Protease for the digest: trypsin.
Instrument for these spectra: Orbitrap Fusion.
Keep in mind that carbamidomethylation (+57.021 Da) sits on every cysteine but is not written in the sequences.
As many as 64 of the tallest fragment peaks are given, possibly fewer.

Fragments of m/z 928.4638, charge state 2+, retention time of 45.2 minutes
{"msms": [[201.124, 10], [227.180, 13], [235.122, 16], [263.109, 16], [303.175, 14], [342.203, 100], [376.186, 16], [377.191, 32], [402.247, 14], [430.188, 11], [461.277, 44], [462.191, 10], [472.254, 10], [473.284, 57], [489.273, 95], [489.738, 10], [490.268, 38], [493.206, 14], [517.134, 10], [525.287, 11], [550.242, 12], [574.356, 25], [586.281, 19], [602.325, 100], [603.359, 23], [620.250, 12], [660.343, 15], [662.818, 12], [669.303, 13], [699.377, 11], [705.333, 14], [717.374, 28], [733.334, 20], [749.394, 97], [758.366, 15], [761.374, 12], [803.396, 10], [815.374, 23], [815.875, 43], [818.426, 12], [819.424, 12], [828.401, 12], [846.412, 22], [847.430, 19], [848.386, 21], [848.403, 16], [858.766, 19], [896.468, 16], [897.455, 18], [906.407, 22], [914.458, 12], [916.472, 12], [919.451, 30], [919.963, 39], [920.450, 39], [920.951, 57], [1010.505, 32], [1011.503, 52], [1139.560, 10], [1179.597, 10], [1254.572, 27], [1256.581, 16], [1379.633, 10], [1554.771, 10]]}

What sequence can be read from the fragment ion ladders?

For precursor m/z 928.4638 and charge 2+: neutral mass 1854.913 Da.

Take water plus a proton (19.018) as the start and read the y series from the C-terminus:
y2 303.175: +284.157 = maybe Q + R; order not shown
y3 402.247: +99.072 = V
y4 473.284: +71.037 = A
y5 602.325: +129.041 = E
y6 749.394: +147.069 = F
y7 896.468: +147.074 = F
y8 1010.505: +114.037 = N
y9 1139.560: +129.055 = E
y10 1254.572: +115.012 = D
Remaining mass between the last y ion and MH+: 601.35 = an unread stretch

b series, N-terminal residue first, counted from a proton (1.007):
b2 227.180: +226.173 = a mass that would fit L/I + L/I
b3 342.203: +115.023 = D
b4 489.273: +147.070 = F
b6 717.374: +228.101 = maybe D + L/I, or E + V, or M + P, or N + N; order not shown
b7 846.412: +129.038 = E

Between the cleavages of b 489.273 and y 1254.572, by the precursor mass: 113.08 = L/I

Result: <gap 226.173>DFLDENFFEAV<gap 284.157>, incomplete where a mass is shown. Any L could be I.

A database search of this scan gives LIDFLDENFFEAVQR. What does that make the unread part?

Gap 226.173 -> LI (226.168)
Gap 284.157 -> QR (284.160)
The peptide's calculated mass is 1854.915 Da.

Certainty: almost certain
Ion assignments: 303.18: y2+; 402.25: y3+; 473.28: y4+; 602.33: y5+; 749.39: y6+; 896.47: y7+; 1010.51: y8+; 1139.56: y9+; 1254.57: y10+; 815.37: y13++; 227.18: b2+; 342.20: b3+; 489.27: b4+; 717.37: b6+; 846.41: b7+; 699.38: b6-H2O+; 828.40: b7-H2O+; 461.28: a4+; 818.43: a7+; 919.45: p-H2O++; 919.96: p-NH3++; 376.19: int(IDF); 815.88: y13++ M+1; 819.42: a7+ M+1